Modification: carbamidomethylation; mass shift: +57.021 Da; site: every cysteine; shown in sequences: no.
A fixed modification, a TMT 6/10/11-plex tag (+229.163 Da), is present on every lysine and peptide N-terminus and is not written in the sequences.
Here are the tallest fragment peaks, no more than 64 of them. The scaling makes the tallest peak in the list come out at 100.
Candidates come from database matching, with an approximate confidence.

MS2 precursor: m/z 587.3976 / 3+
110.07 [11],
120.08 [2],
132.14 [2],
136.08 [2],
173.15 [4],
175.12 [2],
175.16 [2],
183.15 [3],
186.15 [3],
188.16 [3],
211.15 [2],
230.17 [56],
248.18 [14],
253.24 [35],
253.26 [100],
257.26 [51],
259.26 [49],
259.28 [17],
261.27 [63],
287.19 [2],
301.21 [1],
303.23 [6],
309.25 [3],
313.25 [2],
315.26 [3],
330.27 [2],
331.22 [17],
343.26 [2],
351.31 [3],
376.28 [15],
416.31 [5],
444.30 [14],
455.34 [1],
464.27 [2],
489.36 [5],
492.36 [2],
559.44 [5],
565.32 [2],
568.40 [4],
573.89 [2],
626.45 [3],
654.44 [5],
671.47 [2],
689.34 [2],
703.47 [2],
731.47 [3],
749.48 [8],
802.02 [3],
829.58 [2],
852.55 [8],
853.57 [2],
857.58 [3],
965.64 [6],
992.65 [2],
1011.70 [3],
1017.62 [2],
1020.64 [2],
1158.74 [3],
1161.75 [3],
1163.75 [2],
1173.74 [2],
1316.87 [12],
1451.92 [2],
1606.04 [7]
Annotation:
ion	m/z
y1	376.28
y2	489.36
y4	749.48
b1	331.22
b2	444.30
b4	654.44
b5	1011.70
y3-H2O	568.40
y4-H2O	731.47
a1	303.23
a2	416.31
a4	626.45
imm. Y	136.08
intact tag	230.17
Putative peptide: TLPIKYPLK
Certainty: high
Other candidates: none
Modified residues: only the fixed ones | Chemical formula: C77[13C]12H149N14[15N]3O18 | Calculated monoisotopic mass: 1759.1580 Da | Share of listed intensity explained: 24% | Backbone bonds with an ion: 6 of 8 | Protein match: Isoleucine--tRNA ligase, cytoplasmic (MGAL_10B019699, A0A8B6DZ60) | Protein positions: 839-847 | Neutral mass: 1759.171 Da | Order not fixed by the main ion series: P3-I4, Y6-P7

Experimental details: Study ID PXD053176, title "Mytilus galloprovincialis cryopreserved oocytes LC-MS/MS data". Sample: Mytilus galloprovincialis. Conditions of this sample: material: oocytes; multiplexed conditions: seawater control, DMSO 1.5 M, ethylene glycol 1.5 M, each cryoprotectant with flash freezing or monitored slow freezing; fraction: 8. Digestion protease: trypsin. Mass spectrometer: LTQ Orbitrap Elite.